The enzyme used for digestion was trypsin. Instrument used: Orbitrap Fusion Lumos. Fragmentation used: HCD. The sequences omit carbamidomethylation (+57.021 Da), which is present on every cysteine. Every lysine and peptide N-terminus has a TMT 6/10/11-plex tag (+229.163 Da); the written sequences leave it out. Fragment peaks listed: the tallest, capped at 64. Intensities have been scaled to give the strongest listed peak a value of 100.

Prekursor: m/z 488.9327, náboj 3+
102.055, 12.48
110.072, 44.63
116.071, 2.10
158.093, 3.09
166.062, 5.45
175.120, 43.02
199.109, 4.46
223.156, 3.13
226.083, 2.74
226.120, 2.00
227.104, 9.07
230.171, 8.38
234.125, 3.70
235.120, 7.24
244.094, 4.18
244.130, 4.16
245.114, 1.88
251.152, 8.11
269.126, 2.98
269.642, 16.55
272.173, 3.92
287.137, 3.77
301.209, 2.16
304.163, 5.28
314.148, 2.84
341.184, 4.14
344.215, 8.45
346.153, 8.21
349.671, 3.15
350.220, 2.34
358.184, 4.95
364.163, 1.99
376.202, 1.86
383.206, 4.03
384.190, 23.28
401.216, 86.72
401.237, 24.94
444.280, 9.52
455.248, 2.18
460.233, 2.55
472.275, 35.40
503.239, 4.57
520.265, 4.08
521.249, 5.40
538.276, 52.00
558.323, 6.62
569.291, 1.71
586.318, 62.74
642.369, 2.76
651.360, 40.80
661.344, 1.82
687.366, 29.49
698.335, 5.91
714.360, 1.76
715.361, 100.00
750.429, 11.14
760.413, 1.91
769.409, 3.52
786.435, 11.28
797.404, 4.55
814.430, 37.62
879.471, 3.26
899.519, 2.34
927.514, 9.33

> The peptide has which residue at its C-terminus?
Arginine (R)

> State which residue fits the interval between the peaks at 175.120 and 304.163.
The spacing of 129.043 matches glutamate (E), whose residue mass is 129.043.

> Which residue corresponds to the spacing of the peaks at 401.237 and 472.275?
The difference is 71.038, which corresponds to alanine (A), residue mass 71.037.

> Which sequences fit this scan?
NGANEVIHPER
P(correct): 0.99

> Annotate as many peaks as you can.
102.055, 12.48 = Imm-E
110.072, 44.63 = Imm-H
116.071, 2.10 = ?
158.093, 3.09 = y1-NH3
166.062, 5.45 = ?
175.120, 43.02 = y1
199.109, 4.46 = internal PE-CO
223.156, 3.13 = internal IH-CO
226.083, 2.74 = internal NE-H2O
226.120, 2.00 = ?
227.104, 9.07 = internal PE
230.171, 8.38 = cleaved tag
234.125, 3.70 = ?
235.120, 7.24 = internal HP
244.094, 4.18 = internal NE
244.130, 4.16 = ?
245.114, 1.88 = ?
251.152, 8.11 = internal IH
269.126, 2.98 = ?
269.642, 16.55 = y4(2+)
272.173, 3.92 = ?
287.137, 3.77 = y2-NH3
301.209, 2.16 = ?
304.163, 5.28 = y2
314.148, 2.84 = ?
341.184, 4.14 = ?
344.215, 8.45 = b1
346.153, 8.21 = internal HPE-H2O
349.671, 3.15 = ?
350.220, 2.34 = internal VIH
358.184, 4.95 = ?
364.163, 1.99 = internal HPE
376.202, 1.86 = ?
383.206, 4.03 = y3-H2O
384.190, 23.28 = y3-NH3
401.216, 86.72 = y3
401.237, 24.94 = b2
444.280, 9.52 = a3
455.248, 2.18 = b3-NH3
460.233, 2.55 = ?
472.275, 35.40 = b3
503.239, 4.57 = ?
520.265, 4.08 = y4-H2O
521.249, 5.40 = y4-NH3
538.276, 52.00 = y4
558.323, 6.62 = a4
569.291, 1.71 = b4-NH3
586.318, 62.74 = b4
642.369, 2.76 = ?
651.360, 40.80 = y5
661.344, 1.82 = ?
687.366, 29.49 = a5
698.335, 5.91 = b5-NH3
714.360, 1.76 = ?
715.361, 100.00 = b5
750.429, 11.14 = y6
760.413, 1.91 = ?
769.409, 3.52 = ?
786.435, 11.28 = a6
797.404, 4.55 = b6-NH3
814.430, 37.62 = b6
879.471, 3.26 = y7
899.519, 2.34 = a7
927.514, 9.33 = b7